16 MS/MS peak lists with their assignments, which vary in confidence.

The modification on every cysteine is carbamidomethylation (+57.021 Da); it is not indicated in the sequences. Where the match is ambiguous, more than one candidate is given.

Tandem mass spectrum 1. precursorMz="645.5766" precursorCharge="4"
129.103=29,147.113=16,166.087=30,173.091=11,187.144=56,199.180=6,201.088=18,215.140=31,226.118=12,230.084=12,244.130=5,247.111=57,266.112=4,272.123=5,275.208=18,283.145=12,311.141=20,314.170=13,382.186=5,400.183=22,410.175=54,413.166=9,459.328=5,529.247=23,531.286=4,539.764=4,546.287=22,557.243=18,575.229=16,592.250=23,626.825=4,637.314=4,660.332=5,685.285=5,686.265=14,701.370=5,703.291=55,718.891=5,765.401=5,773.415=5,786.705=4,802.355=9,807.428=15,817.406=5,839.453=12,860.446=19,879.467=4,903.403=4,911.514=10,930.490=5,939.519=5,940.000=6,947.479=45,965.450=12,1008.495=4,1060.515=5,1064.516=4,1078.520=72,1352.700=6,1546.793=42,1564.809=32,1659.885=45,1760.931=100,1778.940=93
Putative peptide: no peptide assigned

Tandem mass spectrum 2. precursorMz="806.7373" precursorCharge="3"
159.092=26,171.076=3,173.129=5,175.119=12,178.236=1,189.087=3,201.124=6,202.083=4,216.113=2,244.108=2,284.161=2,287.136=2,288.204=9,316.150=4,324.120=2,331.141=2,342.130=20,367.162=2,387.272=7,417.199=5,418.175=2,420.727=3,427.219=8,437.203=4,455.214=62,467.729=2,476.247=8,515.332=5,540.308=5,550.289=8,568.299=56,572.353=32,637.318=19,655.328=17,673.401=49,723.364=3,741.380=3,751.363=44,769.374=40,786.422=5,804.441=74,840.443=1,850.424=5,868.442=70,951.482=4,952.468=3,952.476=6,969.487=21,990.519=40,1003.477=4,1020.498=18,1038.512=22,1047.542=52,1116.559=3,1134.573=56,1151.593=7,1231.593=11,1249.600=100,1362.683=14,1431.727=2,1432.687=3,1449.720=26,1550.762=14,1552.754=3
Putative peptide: none found

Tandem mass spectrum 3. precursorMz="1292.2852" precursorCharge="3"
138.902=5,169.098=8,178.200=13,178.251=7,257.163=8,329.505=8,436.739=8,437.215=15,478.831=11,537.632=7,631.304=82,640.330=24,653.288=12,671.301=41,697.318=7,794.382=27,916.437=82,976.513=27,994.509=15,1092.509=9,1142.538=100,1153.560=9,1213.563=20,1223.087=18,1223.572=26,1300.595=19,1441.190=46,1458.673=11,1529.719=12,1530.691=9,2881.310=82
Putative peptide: SNDPASVPLLPPGANPPYPSNPYASASAPEPSTPGSDQK
Probability correct: 0.90
Monoisotopic mass: 3873.8333 Da
Mass error: +0.1 ppm
Peak identities:
* 169.098 = internal-PA
* 257.163 = y2-H2O
* 437.215 = internal-PPGAN
* 631.304 = y6
* 653.288 = b7-H2O
* 671.301 = b7
* 916.437 = y9
* 976.513 = b10-H2O
* 994.509 = b10
* 1142.538 = y11
* 1213.563 = y12
* 1223.087 = y24++
* 1300.595 = y13
* 1441.190 = y29++
* 1458.673 = y15
* 1529.719 = y16
* 2881.310 = y29

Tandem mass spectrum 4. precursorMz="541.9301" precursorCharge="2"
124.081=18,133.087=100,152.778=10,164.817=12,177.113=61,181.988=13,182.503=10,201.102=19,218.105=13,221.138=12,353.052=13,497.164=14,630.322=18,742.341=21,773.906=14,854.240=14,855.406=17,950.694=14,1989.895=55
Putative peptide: unknown

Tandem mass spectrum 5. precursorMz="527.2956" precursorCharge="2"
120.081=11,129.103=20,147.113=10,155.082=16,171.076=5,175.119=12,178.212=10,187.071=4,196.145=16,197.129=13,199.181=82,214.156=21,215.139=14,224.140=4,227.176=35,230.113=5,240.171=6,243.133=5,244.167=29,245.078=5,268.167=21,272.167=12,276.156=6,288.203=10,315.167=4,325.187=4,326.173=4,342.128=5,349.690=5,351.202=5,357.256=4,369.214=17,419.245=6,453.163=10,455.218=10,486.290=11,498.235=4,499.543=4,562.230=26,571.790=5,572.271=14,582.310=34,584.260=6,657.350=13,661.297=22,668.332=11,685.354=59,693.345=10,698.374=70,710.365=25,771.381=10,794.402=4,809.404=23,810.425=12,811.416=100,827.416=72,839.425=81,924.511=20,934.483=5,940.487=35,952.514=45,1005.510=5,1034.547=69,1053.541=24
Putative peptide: IIEPDELPK
Probability correct: 0.95
Monoisotopic mass: 1052.5754 Da
Mass error: +1.2 ppm
Peak identities:
* 129.103 = y1-H2O
* 147.113 = y1
* 199.181 = a2
* 227.176 = b2
* 244.167 = y2
* 342.128 = internal-EPD
* 349.690 = y6++
* 357.256 = y3
* 455.218 = internal-IEPD
* 486.290 = y4
* 698.374 = y6
* 809.404 = y7-H2O
* 810.425 = b7
* 827.416 = y7
* 940.487 = y8

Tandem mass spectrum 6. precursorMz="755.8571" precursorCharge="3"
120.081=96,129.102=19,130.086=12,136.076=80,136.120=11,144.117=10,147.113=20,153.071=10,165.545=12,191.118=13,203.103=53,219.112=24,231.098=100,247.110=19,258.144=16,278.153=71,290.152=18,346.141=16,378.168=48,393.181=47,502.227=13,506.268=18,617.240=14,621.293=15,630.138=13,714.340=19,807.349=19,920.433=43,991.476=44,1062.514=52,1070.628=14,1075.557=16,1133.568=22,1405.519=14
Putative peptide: no peptide assigned

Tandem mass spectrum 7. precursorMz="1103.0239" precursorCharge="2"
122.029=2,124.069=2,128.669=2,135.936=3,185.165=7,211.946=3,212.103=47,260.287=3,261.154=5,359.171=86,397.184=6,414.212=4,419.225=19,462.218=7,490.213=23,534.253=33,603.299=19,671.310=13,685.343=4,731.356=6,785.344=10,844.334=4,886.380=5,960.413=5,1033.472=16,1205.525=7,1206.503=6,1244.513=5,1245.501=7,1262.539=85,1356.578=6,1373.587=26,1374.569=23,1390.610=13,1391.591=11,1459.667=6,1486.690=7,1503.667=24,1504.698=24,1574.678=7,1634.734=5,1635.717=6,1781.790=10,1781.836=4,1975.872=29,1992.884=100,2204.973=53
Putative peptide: none found

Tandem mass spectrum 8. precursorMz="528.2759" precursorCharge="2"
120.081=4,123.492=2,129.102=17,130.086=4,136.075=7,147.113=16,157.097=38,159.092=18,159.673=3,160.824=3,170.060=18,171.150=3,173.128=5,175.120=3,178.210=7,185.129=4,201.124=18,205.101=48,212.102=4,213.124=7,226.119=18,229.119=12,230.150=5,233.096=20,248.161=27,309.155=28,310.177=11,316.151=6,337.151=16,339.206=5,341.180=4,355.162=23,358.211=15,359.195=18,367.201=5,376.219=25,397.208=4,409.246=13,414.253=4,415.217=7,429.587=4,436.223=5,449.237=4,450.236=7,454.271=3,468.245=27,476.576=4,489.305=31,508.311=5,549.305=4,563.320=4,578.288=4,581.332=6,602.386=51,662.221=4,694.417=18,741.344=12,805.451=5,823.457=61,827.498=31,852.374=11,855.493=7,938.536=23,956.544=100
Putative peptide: TMESVVVYK
Probability correct: 0.95
Monoisotopic mass: 1054.5369 Da
Mass error: +0.3 ppm
Peak identities:
* 129.102 = y1-H2O
* 130.086 = y1-NH3
* 136.075 = imm Y
* 147.113 = y1
* 205.101 = a2
* 233.096 = b2
* 310.177 = y2
* 316.151 = internal-ESV
* 409.246 = y3
* 415.217 = internal-ESVV
* 508.311 = y4
* 694.417 = y6
* 805.451 = y7-H2O
* 823.457 = y7

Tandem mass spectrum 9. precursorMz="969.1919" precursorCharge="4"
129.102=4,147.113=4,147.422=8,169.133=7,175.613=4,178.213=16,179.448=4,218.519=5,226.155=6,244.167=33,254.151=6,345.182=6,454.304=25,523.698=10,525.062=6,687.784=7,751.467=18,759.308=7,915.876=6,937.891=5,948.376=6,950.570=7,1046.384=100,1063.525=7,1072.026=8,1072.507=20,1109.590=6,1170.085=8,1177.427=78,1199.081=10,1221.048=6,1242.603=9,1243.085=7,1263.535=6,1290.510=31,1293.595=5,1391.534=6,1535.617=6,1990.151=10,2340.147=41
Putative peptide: RPSEECGDDMLTSGPVGSETETDKADCPTPSLPLPK
Probability correct: 0.90
Monoisotopic mass: 3872.7391 Da
Mass error: -0.1 ppm
Peak identities:
* 129.102 = y1-H2O
* 147.113 = y1
* 226.155 = y2-H2O
* 244.167 = y2
* 254.151 = internal-GPV
* 454.304 = y4
* 523.698 = b9++
* 751.467 = y7
* 759.308 = b6
* 1046.384 = b9
* 1072.026 = y20++
* 1109.590 = y10
* 1170.085 = y22++
* 1177.427 = b10
* 1290.510 = b11
* 1535.617 = b14

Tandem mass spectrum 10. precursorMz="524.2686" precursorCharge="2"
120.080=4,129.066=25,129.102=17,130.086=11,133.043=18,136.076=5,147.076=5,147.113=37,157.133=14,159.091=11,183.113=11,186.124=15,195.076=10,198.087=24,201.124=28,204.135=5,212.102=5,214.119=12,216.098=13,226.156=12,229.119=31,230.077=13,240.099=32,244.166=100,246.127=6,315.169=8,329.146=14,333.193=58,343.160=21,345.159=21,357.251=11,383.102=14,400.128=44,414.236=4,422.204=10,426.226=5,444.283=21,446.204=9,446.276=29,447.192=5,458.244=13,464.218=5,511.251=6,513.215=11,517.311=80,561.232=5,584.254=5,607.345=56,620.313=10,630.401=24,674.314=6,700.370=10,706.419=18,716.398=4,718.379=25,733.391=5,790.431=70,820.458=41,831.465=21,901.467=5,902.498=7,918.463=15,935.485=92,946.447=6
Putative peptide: EQCLALWK
Probability correct: 0.98
Monoisotopic mass: 1046.5219 Da
Mass error: +0.7 ppm
Peak identities:
* 129.102 = y1-H2O
* 130.086 = y1-NH3
* 133.043 = imm C(cam)
* 147.113 = y1
* 159.091 = imm W
* 240.099 = b2-H2O
* 333.193 = y2
* 345.159 = internal-CLA
* 400.128 = b3-H2O
* 446.276 = y3
* 458.244 = internal-CLAL
* 513.215 = b4-H2O
* 517.311 = y4
* 584.254 = b5-H2O
* 630.401 = y5
* 790.431 = y6
* 901.467 = y7-NH3

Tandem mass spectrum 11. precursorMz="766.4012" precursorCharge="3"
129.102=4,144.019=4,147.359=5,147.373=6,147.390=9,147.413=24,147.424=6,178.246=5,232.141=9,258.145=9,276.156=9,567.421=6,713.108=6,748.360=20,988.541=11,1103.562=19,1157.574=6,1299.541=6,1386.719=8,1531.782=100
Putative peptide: INPEPSKLSDLDGETRGLVEK
Probability correct: 0.90
Monoisotopic mass: 2296.1911 Da
Mass error: -4.0 ppm
Peak identities:
* 129.102 = y1-H2O
* 258.145 = y2-H2O
* 276.156 = y2
* 748.360 = b14++
* 988.541 = y9
* 1103.562 = y10
* 1531.782 = y14

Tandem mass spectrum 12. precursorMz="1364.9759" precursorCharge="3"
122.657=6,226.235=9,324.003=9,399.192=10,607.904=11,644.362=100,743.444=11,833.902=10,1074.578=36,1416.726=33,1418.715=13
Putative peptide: VVDDPQSGSCPNVSYADVAGPVANYNPTGSPYAVPTAEVK
Probability correct: 0.60
Peak identities:
* 644.362 = y6
* 743.444 = y7
* 1074.578 = y10
* 1416.726 = y14

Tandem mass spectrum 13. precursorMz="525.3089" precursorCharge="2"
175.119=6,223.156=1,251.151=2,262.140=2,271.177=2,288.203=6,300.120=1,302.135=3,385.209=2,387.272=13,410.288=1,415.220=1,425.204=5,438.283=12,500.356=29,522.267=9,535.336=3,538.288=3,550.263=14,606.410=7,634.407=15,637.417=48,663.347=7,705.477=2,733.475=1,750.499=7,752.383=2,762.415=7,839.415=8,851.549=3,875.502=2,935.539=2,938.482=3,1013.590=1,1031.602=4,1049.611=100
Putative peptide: YSGKNLVIR
Probability correct: 0.70
Peak identities:
* 175.119 = y1
* 271.177 = y2-NH3
* 288.203 = y2
* 387.272 = y3
* 500.356 = y4
* 522.267 = a5
* 550.263 = b5
* 663.347 = b6
* 762.415 = b7
* 875.502 = b8
* 1049.611 = precursor

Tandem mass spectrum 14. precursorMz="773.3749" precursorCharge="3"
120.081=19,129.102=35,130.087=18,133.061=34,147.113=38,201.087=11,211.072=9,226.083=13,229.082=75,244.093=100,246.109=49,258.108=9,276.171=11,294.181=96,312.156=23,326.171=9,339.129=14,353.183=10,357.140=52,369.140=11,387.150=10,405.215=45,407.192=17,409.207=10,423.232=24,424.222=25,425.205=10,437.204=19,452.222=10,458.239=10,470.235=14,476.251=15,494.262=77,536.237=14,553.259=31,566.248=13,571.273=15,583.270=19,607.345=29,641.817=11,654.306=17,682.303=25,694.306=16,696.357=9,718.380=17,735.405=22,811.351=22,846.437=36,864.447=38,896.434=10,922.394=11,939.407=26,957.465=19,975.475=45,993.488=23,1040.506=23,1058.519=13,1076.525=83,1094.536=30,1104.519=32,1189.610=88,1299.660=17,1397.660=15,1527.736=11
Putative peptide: not identified

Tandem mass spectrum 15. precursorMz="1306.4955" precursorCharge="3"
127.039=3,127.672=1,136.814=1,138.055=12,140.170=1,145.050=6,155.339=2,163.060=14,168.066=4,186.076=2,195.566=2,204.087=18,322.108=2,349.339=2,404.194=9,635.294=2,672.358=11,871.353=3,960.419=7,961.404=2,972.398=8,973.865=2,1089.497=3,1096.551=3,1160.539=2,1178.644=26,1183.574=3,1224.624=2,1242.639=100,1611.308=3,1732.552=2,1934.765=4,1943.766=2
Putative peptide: no peptide assigned

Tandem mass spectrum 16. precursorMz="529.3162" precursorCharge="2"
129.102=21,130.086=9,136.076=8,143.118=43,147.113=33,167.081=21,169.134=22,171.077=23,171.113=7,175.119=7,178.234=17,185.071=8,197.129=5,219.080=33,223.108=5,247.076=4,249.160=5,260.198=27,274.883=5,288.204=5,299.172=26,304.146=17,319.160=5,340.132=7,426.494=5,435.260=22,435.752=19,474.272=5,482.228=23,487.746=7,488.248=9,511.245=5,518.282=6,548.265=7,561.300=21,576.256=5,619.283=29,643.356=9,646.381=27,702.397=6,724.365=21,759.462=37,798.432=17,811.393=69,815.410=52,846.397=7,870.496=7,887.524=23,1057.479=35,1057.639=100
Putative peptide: GLQIKEELK
Probability correct: 0.95
Monoisotopic mass: 1056.6179 Da
Mass error: -0.1 ppm
Peak identities:
* 129.102 = y1-H2O
* 130.086 = y1-NH3
* 143.118 = a2
* 147.113 = y1
* 171.113 = b2
* 260.198 = y2
* 299.172 = b3
* 435.260 = y7-H2O++
* 435.752 = y7-NH3++
* 518.282 = y4
* 646.381 = y5
* 759.462 = y6
* 798.432 = b7
* 870.496 = y7-NH3
* 887.524 = y7

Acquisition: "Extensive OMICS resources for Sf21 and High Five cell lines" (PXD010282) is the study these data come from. The study's record names Spodoptera frugiperda and Trichoplusia ni. The digestion used trypsin. Note that fragments of known charge are reported as if singly charged.